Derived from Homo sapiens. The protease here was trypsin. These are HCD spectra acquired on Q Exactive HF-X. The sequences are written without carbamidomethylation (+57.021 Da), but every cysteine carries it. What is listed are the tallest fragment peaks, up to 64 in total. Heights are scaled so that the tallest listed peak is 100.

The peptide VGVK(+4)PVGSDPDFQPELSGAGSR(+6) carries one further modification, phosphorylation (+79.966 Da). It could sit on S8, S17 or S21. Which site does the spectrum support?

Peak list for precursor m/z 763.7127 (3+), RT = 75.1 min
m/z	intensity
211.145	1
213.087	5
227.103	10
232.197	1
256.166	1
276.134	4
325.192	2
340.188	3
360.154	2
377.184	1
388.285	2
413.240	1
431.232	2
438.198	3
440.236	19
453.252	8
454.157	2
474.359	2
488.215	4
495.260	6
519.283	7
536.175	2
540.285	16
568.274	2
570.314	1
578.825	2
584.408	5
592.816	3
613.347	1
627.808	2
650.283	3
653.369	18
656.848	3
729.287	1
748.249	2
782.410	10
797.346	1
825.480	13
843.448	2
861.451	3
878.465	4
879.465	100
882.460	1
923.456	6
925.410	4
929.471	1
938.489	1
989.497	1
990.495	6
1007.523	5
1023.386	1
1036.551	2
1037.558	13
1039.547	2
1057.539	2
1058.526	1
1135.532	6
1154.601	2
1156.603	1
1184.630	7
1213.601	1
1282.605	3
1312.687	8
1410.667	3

It is on S8, making the peptide VGVK(+4)PVGS(ph)DPDFQPELSGAGSR(+6). The fragment evidence, y9(2+) at 440.236, y7 at 653.369 and y9 at 879.465, agrees with S8 but not with S17. Fits S8, not S21: y9(2+) at 440.236, y7 at 653.369 and y9 at 879.465.

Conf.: near certain
Annotated peaks:
| m/z | ion |
|---|---|
| 879.47 | y9 |
| 440.24 | y9(2+) |
| 653.37 | y7 |
| 540.29 | y6 |
| 1037.56 | b11-98 |
| 825.48 | b9-98 |
| 227.10 | int(PE) |
| 782.41 | y8 |
| 453.25 | y5 |
| 1312.69 | b13-98 |
| 519.28 | b11-98(2+) |
| 1184.63 | b12-98 |
| 1135.53 | b11 |
| 990.50 | y10-17 |
| 495.26 | y10-18(2+) |
| 923.46 | b9 |
| 213.09 | int(DP) |
| 1007.52 | y10 |
| 584.41 | b6 |
| 488.22 | int(PDFQ) |
| 276.13 | int(FQ) |
| 1410.67 | b13 |
| 340.19 | int(PEL) |
| 1282.61 | b12 |
| 656.85 | b13-98(2+) |
| 861.45 | y9-18 |
| 592.82 | b12-98(2+) |
| 325.19 | y3 |
| 1154.60 | y11 |
| 536.18 | int(PVGS(ph)D) |
| 360.15 | int(PDF) |
| 568.27 | b11(2+) |
| 431.23 | y9-18(2+) |
| 388.29 | b4 |
| 256.17 | b3 |
| 413.24 | b9-98(2+) |
| 232.20 | int(VK(+4)) |